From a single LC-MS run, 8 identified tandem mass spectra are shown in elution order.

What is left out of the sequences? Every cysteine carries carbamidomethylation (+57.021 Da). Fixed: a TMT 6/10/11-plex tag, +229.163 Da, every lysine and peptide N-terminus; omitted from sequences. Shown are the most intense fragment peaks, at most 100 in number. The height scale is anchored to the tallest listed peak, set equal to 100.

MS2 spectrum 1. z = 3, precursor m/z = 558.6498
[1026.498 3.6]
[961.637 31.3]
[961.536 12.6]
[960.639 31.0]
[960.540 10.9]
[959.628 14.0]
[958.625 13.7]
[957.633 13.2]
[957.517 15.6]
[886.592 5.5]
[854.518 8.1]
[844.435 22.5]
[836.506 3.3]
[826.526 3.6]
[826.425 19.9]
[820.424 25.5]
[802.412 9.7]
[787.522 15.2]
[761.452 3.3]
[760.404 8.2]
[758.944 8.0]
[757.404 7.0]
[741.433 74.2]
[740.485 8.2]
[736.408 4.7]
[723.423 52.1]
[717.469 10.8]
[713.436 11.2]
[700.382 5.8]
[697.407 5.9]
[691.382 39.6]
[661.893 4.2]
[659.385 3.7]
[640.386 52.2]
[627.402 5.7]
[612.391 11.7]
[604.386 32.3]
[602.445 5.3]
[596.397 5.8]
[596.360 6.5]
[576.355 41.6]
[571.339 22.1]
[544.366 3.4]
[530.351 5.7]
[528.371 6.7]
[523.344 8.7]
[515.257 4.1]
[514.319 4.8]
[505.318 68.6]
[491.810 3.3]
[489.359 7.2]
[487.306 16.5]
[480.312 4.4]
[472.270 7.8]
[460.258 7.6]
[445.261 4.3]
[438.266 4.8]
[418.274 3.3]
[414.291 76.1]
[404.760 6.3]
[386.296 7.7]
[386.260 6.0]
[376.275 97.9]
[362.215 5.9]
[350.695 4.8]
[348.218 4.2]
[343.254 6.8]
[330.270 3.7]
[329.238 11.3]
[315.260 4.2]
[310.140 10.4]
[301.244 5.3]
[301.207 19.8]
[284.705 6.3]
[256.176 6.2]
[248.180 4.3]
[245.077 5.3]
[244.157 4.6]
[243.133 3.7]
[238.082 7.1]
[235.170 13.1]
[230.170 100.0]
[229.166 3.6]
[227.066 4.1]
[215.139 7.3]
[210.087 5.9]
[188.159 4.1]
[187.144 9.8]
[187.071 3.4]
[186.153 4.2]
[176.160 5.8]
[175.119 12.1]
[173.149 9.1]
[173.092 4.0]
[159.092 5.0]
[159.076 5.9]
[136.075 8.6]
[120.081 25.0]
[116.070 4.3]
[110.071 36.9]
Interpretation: ALPETIEDAEK
Confidence in the match: 99%
Runners-up: nothing close
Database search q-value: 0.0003 | Precursor neutral mass: 1672.928 Da
Fragment assignments: [(159.08, "internal-DA-CO"), (187.07, "internal-DA"), (187.14, "internal-TI-CO"), (215.14, "internal-TI"), (227.07, "internal-ED-H2O"), (230.17, "whole tag"), (243.13, "internal-IE"), (244.16, "y2-H2O++"), (245.08, "internal-ED"), (301.21, "b1"), (376.28, "y1"), (386.30, "a2"), (414.29, "b2"), (487.31, "y2-H2O"), (505.32, "y2"), (576.36, "y3"), (612.39, "a4"), (640.39, "b4"), (691.38, "y4"), (713.44, "a5"), (723.42, "b5-H2O"), (741.43, "b5"), (802.41, "y5-H2O"), (820.42, "y5"), (826.53, "a6"), (836.51, "b6-H2O"), (854.52, "b6")]

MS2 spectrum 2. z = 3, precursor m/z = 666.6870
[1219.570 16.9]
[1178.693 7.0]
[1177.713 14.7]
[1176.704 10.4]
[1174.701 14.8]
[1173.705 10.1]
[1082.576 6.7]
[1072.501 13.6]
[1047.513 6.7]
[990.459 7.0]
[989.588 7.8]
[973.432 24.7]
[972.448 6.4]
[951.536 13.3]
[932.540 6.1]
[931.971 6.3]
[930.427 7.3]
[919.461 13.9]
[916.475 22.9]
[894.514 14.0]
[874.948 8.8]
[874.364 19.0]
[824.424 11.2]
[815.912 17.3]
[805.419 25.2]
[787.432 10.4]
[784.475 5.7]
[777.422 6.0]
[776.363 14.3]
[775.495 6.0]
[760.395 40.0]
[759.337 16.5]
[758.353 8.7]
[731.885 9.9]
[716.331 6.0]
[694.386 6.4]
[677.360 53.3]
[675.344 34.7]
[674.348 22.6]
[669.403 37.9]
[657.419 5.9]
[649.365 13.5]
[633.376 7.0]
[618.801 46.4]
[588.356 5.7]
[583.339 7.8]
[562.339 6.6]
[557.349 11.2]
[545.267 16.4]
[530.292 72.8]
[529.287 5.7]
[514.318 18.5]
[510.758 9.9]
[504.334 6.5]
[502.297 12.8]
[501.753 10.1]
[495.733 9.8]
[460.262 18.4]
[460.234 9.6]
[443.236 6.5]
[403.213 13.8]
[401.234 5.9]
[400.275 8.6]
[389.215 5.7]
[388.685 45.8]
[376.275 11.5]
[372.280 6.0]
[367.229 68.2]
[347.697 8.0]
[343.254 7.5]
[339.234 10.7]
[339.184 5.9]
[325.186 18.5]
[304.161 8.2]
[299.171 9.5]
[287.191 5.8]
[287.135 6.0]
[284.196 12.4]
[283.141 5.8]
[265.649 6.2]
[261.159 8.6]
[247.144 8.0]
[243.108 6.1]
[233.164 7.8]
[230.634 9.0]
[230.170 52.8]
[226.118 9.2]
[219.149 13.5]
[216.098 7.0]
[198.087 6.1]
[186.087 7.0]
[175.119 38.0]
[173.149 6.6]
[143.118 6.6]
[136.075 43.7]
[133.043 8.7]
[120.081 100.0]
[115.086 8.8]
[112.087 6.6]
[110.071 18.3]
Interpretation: NGICLEMGPQPQGVLR
Confidence in the match: 90%
Runners-up: nothing close
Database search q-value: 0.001 | Precursor neutral mass: 1997.039 Da
Fragment assignments: [(112.09, "immonium R-NH3"), (133.04, "immonium C(cam)"), (175.12, "y1"), (230.17, "whole tag"), (401.23, "b2"), (514.32, "b3"), (669.40, "y6"), (674.35, "b4"), (787.43, "b5"), (894.51, "y8"), (916.48, "b6"), (951.54, "y9"), (1047.51, "b7"), (1082.58, "y10")]

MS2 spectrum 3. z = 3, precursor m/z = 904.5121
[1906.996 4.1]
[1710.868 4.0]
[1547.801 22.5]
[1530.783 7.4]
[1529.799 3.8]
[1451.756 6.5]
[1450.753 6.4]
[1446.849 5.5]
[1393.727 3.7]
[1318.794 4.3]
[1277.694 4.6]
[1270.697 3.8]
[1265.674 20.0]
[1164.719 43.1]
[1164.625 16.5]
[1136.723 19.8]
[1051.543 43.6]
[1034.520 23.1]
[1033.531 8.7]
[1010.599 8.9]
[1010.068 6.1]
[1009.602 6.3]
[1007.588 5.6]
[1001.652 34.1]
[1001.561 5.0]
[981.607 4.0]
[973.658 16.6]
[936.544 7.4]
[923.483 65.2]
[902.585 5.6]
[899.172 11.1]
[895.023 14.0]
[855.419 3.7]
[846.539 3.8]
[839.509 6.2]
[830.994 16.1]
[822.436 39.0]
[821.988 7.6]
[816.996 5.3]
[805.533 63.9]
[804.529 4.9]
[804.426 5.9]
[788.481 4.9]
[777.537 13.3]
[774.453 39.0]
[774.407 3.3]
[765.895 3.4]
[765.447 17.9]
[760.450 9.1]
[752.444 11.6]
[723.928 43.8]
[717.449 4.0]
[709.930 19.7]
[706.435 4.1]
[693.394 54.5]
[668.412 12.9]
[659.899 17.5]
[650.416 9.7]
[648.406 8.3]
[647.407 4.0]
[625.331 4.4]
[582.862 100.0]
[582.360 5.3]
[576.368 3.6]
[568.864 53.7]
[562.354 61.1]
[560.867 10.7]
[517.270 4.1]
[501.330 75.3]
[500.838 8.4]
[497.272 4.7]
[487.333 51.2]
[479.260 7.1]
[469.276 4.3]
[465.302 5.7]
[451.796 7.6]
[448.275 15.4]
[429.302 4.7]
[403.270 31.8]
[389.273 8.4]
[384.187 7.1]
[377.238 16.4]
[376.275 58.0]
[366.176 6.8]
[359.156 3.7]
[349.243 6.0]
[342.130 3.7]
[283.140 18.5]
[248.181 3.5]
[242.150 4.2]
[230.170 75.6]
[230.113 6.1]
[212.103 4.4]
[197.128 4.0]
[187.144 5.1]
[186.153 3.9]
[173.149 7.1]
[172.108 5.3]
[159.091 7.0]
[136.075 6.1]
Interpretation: FAKPVYPGQTLQTEMWK
Confidence in the match: 99%
Runners-up: nothing close
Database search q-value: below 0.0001 | Precursor neutral mass: 2710.514 Da
Fragment assignments: [(136.08, "immonium Y"), (159.09, "immonium W"), (197.13, "internal-PV"), (212.10, "internal-QT-H2O"), (230.11, "internal-QT"), (230.17, "whole tag"), (242.15, "internal-LQ"), (283.14, "internal-PGQ"), (349.24, "a1"), (359.16, "internal-QTE"), (376.28, "y1"), (377.24, "b1"), (384.19, "internal-PGQT"), (403.27, "b3++"), (429.30, "internal-AK"), (448.28, "b2"), (451.80, "b4++"), (497.27, "internal-PGQTL"), (501.33, "b5++"), (517.27, "y6-H2O++"), (562.35, "y2"), (582.86, "b6++"), (625.33, "internal-PGQTLQ"), (659.90, "b8++"), (693.39, "y3"), (717.45, "internal-KPVY"), (723.93, "b9++"), (765.45, "b10-H2O++"), (765.90, "y11-NH3++"), (774.41, "y11++"), (774.45, "b10++"), (777.54, "a3"), (804.43, "y4-H2O"), (805.53, "b3"), (821.99, "b11-H2O++"), (822.44, "y4"), (830.99, "b11++"), (895.02, "b12++"), (902.59, "b4"), (923.48, "y5"), (936.54, "b13-H2O++"), (973.66, "a5"), (1001.56, "b14-NH3++"), (1001.65, "b5"), (1010.07, "b14++"), (1033.53, "y6-H2O"), (1034.52, "y6-NH3"), (1051.54, "y6"), (1136.72, "a6"), (1164.63, "y7"), (1164.72, "b6"), (1265.67, "y8"), (1318.79, "b8"), (1393.73, "y9"), (1446.85, "b9"), (1450.75, "y10"), (1451.76, "y10 isotope"), (1529.80, "y11-H2O"), (1530.78, "y11-NH3"), (1547.80, "y11"), (1710.87, "y12"), (1907.00, "y14")]

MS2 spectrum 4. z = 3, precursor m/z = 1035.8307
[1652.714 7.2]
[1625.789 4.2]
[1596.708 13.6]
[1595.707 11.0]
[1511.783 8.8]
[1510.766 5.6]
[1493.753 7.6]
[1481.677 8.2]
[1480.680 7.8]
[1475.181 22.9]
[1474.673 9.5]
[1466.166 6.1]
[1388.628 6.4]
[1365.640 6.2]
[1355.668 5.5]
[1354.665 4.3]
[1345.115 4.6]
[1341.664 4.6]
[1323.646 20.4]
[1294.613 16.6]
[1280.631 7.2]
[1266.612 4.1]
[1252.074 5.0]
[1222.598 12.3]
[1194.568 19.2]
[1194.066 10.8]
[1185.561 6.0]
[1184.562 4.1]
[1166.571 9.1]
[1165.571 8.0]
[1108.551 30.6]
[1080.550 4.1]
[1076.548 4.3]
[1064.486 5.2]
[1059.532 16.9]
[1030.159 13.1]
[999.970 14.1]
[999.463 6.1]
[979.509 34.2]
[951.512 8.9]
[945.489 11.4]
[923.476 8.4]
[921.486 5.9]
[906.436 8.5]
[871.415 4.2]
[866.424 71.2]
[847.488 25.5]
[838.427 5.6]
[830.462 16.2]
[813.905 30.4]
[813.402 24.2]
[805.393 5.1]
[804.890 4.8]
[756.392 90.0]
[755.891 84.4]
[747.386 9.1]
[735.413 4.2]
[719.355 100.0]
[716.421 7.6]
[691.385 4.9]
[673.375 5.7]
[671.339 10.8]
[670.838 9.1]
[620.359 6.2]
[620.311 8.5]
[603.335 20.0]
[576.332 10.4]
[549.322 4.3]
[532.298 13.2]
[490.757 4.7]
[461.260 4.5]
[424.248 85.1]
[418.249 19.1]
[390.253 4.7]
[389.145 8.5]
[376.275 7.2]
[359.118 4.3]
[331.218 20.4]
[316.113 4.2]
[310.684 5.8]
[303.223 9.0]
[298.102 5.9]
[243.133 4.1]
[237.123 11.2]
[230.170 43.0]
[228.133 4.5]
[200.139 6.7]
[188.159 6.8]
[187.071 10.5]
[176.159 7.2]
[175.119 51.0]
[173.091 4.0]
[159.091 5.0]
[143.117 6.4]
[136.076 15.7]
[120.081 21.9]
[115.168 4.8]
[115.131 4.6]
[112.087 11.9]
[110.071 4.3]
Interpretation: TSWDFIEGEADDGITYNDNLAAFRR
Confidence in the match: 99%
Runners-up: nothing close
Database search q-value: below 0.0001 | Precursor neutral mass: 3104.470 Da
Fragment assignments: [(112.09, "immonium R-NH3"), (120.08, "immonium F"), (136.08, "immonium Y"), (159.09, "immonium W"), (175.12, "y1"), (187.07, "internal-EG"), (200.14, "internal-NL-CO"), (228.13, "internal-NL"), (230.17, "whole tag"), (243.13, "internal-IE"), (298.10, "internal-EGE-H2O"), (303.22, "a1"), (310.68, "y5++"), (316.11, "internal-EGE"), (331.22, "b1"), (359.12, "internal-ADDG"), (389.15, "internal-SWD"), (390.25, "a2"), (418.25, "b2"), (424.25, "y7++"), (461.26, "y3-NH3"), (532.30, "y4-NH3"), (549.32, "y4"), (576.33, "a3"), (603.34, "y5-NH3"), (620.31, "y10++"), (620.36, "y5"), (670.84, "y11++"), (671.34, "y11++ isotope"), (716.42, "y6-NH3"), (719.36, "b4"), (755.89, "y13++"), (756.39, "y13++ isotope"), (804.89, "y14-NH3++"), (805.39, "y14-NH3++ isotope"), (813.40, "y14++"), (813.91, "y14++ isotope"), (830.46, "y7-NH3"), (838.43, "a5"), (847.49, "y7"), (866.42, "b5"), (906.44, "y16++"), (945.49, "y8-NH3"), (951.51, "a6"), (979.51, "b6"), (999.46, "y18++"), (999.97, "y18++ isotope"), (1030.16, "parent-NH3+++"), (1059.53, "y9-NH3"), (1076.55, "y9"), (1080.55, "a7"), (1108.55, "b7"), (1165.57, "b8"), (1166.57, "b8 isotope"), (1185.56, "y21-NH3++"), (1194.07, "y21++"), (1194.57, "y21++ isotope"), (1222.60, "y10-NH3"), (1266.61, "a9"), (1294.61, "b9"), (1323.65, "y11-NH3"), (1365.64, "b10"), (1480.68, "b11"), (1481.68, "b11 isotope"), (1493.75, "y13-NH3"), (1510.77, "y13"), (1595.71, "b12"), (1596.71, "b12 isotope"), (1625.79, "y14"), (1652.71, "b13")]

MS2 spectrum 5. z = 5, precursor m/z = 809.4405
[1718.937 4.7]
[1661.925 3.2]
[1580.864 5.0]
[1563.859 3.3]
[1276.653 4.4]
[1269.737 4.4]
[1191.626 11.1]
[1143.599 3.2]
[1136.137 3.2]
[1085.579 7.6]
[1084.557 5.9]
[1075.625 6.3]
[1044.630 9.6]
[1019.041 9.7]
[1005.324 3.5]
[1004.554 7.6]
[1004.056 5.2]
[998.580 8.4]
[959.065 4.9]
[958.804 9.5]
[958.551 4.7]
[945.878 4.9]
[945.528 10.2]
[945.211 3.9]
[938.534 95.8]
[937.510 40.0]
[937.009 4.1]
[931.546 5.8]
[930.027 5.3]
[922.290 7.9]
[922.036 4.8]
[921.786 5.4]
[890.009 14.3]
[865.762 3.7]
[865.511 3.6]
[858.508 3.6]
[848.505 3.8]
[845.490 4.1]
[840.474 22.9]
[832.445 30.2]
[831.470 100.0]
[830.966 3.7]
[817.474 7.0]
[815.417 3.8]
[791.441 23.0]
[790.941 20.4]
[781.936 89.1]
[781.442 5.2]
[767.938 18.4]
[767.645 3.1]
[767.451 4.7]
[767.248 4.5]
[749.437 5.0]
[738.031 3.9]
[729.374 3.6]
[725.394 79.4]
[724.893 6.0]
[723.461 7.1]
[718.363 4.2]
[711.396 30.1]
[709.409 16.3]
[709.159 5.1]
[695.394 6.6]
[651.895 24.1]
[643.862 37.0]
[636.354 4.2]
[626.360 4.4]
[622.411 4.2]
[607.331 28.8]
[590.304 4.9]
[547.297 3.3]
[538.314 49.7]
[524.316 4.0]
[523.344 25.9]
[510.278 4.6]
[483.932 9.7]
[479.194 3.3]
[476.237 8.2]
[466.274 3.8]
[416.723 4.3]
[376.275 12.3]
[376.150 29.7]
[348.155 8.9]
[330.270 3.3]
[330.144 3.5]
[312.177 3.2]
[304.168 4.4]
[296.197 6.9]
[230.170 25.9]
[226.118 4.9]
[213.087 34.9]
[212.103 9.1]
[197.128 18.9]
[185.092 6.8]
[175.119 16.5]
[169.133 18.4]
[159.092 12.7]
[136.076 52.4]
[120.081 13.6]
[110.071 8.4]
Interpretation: MDLEKPNYIVPDYMPVVYDKLPQPPTHR
Confidence in the match: 99%
Runners-up: nothing close
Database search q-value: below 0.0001 | Precursor neutral mass: 4042.166 Da
Fragment assignments: [(110.07, "immonium H"), (136.08, "immonium Y"), (169.13, "internal-VP-CO"), (175.12, "y1"), (185.09, "internal-PD-CO"), (197.13, "internal-VP"), (212.10, "internal-PN"), (213.09, "internal-PD"), (226.12, "internal-PQ"), (230.17, "whole tag"), (296.20, "internal-PVV"), (304.17, "y5++"), (312.18, "y2"), (376.15, "internal-PDY"), (416.72, "y7++"), (476.24, "b2"), (510.28, "y4"), (538.31, "b5++"), (590.30, "y5-NH3"), (607.33, "y5"), (636.35, "internal-YDK"), (643.86, "b7++"), (651.90, "y9++"), (709.41, "y10++"), (718.36, "b4"), (725.39, "b8++"), (749.44, "internal-YDKL"), (781.94, "b9++"), (790.94, "y11++"), (791.44, "y11++ isotope"), (815.42, "y7-NH3"), (831.47, "b10++"), (832.45, "y7"), (840.47, "y12++"), (890.01, "y13++"), (930.03, "y14-NH3++"), (931.55, "internal-PVVYDK"), (937.51, "b12++"), (938.53, "y14++"), (945.53, "y8"), (1004.06, "y15++"), (1004.55, "y15++ isotope"), (1019.04, "b13++"), (1075.63, "b5"), (1084.56, "b14++"), (1085.58, "y16++"), (1191.63, "y18++"), (1563.86, "y11-NH3"), (1580.86, "y11"), (1661.93, "b10"), (1718.94, "b23++")]

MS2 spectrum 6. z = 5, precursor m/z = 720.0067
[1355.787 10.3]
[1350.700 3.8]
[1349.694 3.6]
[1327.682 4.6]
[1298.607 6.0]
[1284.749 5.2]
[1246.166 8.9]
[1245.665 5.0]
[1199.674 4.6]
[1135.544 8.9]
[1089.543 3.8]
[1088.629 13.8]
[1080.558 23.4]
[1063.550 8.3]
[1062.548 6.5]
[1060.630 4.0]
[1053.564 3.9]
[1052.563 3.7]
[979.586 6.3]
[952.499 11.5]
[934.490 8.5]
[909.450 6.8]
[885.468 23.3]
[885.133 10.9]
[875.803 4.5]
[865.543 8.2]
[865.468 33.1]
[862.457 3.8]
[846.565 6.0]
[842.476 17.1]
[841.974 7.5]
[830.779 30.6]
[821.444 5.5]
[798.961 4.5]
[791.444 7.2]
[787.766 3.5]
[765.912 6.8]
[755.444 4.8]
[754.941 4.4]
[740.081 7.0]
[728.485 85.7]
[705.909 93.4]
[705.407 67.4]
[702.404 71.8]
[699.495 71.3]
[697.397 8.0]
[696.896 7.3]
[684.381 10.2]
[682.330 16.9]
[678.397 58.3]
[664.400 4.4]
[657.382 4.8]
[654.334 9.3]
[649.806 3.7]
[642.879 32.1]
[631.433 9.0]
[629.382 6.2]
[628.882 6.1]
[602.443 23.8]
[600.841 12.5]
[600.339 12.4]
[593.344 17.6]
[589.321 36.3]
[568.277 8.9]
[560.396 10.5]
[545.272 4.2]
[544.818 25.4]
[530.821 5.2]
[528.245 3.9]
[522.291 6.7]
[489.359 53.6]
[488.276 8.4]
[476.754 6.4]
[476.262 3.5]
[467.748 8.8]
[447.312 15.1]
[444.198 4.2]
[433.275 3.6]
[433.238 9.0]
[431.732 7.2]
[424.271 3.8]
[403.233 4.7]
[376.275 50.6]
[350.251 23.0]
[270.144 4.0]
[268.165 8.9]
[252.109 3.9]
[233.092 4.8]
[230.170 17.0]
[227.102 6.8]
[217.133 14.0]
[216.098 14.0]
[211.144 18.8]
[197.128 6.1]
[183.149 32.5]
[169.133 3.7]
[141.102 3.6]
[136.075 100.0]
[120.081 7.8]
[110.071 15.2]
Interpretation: FAREEIIPVAPEYDKSGEYPFPLIK
Confidence in the match: 99%
Runners-up: nothing close
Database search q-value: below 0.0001 | Precursor neutral mass: 3594.997 Da
Fragment assignments: [(120.08, "immonium F"), (136.08, "immonium Y"), (230.17, "whole tag"), (268.17, "internal-PVA"), (350.25, "y4++"), (376.28, "y1"), (431.73, "b5++"), (488.28, "b6++"), (489.36, "y2"), (544.82, "b7++"), (593.34, "b8++"), (602.44, "y3"), (642.88, "b9++"), (678.40, "b10++"), (699.50, "y4"), (787.77, "b17+++"), (791.44, "b12++"), (830.78, "b18+++"), (846.57, "y5"), (862.46, "b5"), (885.13, "b19+++"), (885.47, "b19+++ isotope"), (1060.63, "a7"), (1088.63, "b7"), (1245.67, "b18++"), (1246.17, "b18++ isotope"), (1284.75, "b9"), (1355.79, "b10")]
Probably mixed in: MLDLYSQISSVPIGYNHPALAK (4+, m/z 719.65): y2 447.31, y3 560.40, b3 589.32, y4 631.43, b4 702.40, y5 728.49, b5 865.47, y6 865.54, b6 952.50, y7 979.59, b7 1080.56, y9 1199.67

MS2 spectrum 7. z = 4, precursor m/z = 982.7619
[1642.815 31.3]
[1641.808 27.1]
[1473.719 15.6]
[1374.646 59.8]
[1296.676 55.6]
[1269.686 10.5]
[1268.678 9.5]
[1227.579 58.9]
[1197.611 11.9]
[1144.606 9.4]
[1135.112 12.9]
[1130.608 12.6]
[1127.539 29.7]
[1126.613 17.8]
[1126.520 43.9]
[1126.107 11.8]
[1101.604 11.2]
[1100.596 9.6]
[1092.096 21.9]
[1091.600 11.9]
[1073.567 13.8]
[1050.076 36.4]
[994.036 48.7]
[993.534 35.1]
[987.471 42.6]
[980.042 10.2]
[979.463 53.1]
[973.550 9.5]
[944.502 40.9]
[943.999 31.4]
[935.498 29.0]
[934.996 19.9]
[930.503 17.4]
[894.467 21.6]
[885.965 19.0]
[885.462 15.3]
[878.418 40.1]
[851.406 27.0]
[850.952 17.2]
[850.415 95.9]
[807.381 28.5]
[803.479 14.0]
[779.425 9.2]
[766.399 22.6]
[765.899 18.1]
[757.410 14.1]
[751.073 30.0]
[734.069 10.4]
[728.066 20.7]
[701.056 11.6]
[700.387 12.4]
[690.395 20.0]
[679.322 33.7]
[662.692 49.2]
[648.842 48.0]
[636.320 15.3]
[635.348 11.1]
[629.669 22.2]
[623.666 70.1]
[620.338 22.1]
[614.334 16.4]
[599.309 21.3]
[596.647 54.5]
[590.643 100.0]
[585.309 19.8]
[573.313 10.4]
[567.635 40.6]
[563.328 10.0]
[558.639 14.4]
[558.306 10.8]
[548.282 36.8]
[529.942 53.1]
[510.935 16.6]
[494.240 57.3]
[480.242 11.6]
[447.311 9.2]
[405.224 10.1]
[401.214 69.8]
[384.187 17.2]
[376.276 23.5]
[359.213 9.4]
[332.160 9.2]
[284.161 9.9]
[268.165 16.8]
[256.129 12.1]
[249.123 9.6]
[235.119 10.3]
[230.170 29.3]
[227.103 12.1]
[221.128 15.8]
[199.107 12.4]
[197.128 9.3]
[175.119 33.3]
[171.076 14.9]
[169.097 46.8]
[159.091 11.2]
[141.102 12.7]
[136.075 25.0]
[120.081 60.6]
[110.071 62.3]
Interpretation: EYNVDHPLVPHGLSVVLTSPAVFTFTAQMFPER
Confidence in the match: 99%
Runners-up: nothing close
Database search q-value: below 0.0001 | Precursor neutral mass: 3927.018 Da
Fragment assignments: [(110.07, "immonium H"), (120.08, "immonium F"), (136.08, "immonium Y"), (141.10, "internal-PA-CO"), (169.10, "internal-PA"), (175.12, "y1"), (197.13, "internal-VP"), (199.11, "internal-PE-CO"), (221.13, "internal-FT-CO"), (227.10, "internal-PE"), (230.17, "whole tag"), (235.12, "internal-HP"), (249.12, "internal-FT"), (256.13, "internal-SPA"), (268.17, "internal-PAV"), (359.21, "b1"), (384.19, "y3-NH3"), (401.21, "y3"), (405.22, "internal-PHGL"), (494.24, "b6++"), (510.94, "b11+++"), (529.94, "b12+++"), (548.28, "y4"), (567.64, "b13+++"), (596.65, "b14+++"), (599.31, "b8++"), (629.67, "b15+++"), (636.32, "b3"), (648.84, "b9++"), (662.69, "b16+++"), (679.32, "y5"), (700.39, "b17+++"), (734.07, "b18+++"), (765.90, "b11++"), (766.40, "b11++ isotope"), (807.38, "y6"), (850.42, "b5"), (850.95, "b13++"), (878.42, "y7"), (885.46, "b14-H2O++"), (885.97, "b14-H2O++ isotope"), (894.47, "b14++"), (935.00, "b15-H2O++"), (935.50, "b15-H2O++ isotope"), (944.00, "b15++"), (944.50, "b15++ isotope"), (979.46, "y8"), (987.47, "b6"), (993.53, "b16++"), (994.04, "b16++ isotope"), (1050.08, "b17++"), (1091.60, "b18-H2O++"), (1092.10, "b18-NH3++"), (1100.60, "b18++"), (1135.11, "b19-H2O++"), (1197.61, "b8"), (1227.58, "y10"), (1268.68, "a9"), (1269.69, "a9 isotope"), (1296.68, "b9"), (1374.65, "y11"), (1473.72, "y12"), (1641.81, "y14"), (1642.82, "y14 isotope")]

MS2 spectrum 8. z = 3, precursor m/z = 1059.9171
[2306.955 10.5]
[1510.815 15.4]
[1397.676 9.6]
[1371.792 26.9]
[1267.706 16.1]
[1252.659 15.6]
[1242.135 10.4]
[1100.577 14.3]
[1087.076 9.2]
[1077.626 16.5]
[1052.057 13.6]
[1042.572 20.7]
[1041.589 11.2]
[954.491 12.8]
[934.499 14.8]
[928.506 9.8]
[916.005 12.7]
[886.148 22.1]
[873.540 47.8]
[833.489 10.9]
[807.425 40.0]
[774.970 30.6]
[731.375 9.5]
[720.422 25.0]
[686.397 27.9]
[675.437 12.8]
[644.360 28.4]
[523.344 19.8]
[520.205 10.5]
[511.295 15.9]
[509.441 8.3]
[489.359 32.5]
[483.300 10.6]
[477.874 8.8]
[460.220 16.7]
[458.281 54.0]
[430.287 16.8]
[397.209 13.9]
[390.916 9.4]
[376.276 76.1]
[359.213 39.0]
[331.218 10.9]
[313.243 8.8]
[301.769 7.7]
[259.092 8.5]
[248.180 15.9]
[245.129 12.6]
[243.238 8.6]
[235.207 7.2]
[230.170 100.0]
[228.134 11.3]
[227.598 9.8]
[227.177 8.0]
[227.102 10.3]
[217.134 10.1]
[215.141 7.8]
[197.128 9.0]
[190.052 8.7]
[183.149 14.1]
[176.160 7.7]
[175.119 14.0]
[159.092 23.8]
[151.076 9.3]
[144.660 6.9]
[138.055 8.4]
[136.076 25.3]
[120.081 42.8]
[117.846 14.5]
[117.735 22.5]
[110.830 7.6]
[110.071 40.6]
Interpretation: EVWYFGLQYVDNKGFPTWLK
Confidence in the match: 99%
Runners-up: nothing close
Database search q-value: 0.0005 | Precursor neutral mass: 3176.729 Da
Fragment assignments: [(120.08, "immonium F"), (136.08, "immonium Y"), (159.09, "immonium W"), (217.13, "internal-FP-CO"), (230.17, "whole tag"), (245.13, "internal-FP"), (331.22, "a1"), (359.21, "b1"), (376.28, "y1"), (430.29, "a2"), (458.28, "b2"), (489.36, "y2"), (644.36, "b3"), (675.44, "y3"), (774.97, "y9++"), (807.43, "b4"), (873.54, "y5"), (954.49, "b5"), (1077.63, "y7"), (1252.66, "b8"), (1267.71, "y17++")]

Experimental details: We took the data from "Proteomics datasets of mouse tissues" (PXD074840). Taxon: Mus musculus. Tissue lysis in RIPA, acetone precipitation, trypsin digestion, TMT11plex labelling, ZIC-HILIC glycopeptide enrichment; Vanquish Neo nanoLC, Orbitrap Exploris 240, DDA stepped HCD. Digestion: trypsin. Acquired on Orbitrap Exploris 240 with HCD.